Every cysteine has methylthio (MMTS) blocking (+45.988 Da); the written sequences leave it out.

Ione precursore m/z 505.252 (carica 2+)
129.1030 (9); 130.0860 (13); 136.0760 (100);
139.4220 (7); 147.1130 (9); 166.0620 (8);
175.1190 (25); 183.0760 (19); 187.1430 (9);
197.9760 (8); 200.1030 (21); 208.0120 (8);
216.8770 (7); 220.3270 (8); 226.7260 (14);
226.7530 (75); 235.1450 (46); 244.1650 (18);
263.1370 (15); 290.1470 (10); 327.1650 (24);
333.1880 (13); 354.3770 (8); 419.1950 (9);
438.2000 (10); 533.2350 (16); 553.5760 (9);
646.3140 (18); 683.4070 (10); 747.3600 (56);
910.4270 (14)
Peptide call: VYTLNEDR, probability 99%
Theoretical neutral mass: 1008.4876 Da
Share of listed intensity explained: 50%
Precursor neutral mass: 1008.489 Da
Residues the ladder does not order: none
Fragment assignments:
y1	175.1190
y2	290.1470
y3	419.1950
y4	533.2350
y5	646.3140
y6	747.3600
y7	910.4270
b2	263.1370
a2	235.1450
immonium Y	136.0760

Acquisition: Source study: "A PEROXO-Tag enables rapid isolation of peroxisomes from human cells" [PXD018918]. The analysed material came from Homo sapiens. Sample conditions: strain: HEK293T; material: whole-cell lysate; extract: none (whole-cell digest); pool: Control-PEROXO and HA-PEROXO cells combined, high pH fractionated. Digestion enzyme: trypsin. Instrument of acquisition: Q Exactive HF-X.